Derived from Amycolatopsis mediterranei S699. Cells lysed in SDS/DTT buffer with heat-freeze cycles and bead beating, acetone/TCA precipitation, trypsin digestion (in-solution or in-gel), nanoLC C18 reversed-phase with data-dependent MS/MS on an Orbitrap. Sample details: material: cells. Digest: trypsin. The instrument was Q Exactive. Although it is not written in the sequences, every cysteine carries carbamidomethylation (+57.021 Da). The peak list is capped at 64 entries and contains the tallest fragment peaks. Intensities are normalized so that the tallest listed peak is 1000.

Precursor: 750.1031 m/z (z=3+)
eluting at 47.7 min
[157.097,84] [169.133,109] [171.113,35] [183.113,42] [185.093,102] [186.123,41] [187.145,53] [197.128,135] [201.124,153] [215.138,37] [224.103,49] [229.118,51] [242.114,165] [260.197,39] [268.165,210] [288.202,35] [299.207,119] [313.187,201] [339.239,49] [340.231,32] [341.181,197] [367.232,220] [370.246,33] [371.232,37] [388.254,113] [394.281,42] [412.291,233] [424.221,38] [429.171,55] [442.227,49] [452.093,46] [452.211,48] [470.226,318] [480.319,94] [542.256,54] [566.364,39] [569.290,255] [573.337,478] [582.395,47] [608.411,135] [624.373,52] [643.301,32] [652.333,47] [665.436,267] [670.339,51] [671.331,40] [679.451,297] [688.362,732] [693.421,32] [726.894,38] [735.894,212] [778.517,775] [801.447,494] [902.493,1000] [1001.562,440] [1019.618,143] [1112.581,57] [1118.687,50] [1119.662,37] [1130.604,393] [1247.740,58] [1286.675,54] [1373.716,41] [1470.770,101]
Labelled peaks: {"internal-GV": 157.097, "internal-PV-CO": 169.133, "b2": 171.113, "internal-VT-H2O": 183.113, "internal-PS": 185.093, "internal-GK": 186.123, "internal-TI-CO": 187.145, "internal-PV": 197.128, "internal-VT": 201.124, "internal-TI": 215.138, "internal-PSG-H2O": 224.103, "internal-VE": 229.118, "internal-PSG": 242.114, "y2": 260.197, "internal-PVA": 268.165, "b3": 299.207, "internal-KLP": 339.239, "b7++": 340.231, "internal-VPSG": 341.181, "internal-PVAV": 367.232, "y3-H2O": 370.246, "y3-NH3": 371.232, "y3": 388.254, "b4-H2O": 394.281, "b4": 412.291, "internal-DGQQ": 429.171, "internal-PSGVE": 470.226, "internal-PSGVEV": 569.290, "y5": 573.337, "b6": 608.411, "b13++": 624.373, "y6-NH3": 671.331, "b7": 679.451, "y6": 688.362, "y14-H2O++": 726.894, "y14++": 735.894, "b8": 778.517, "y7": 801.447, "y8": 902.493, "y9": 1001.562, "b11": 1019.618, "y10-H2O": 1112.581, "b12": 1118.687, "y10": 1130.604, "b13": 1247.740, "y12": 1286.675, "y13": 1373.716, "y14": 1470.770}
Top hit: IGKLPVAVPSGVEVTIDGQQIK
Probability correct: 0.99
Mods: none; Intensity explained: 89%; Bonds covered: 17 of 21; From protein: Large ribosomal subunit protein uL6 (rplF, A0A9R0NRB1); Residues: 4-25; Species: Amycolatopsis mediterranei; Order taken from the database: I1-G2, P5-V6, G18-Q19, I21-K22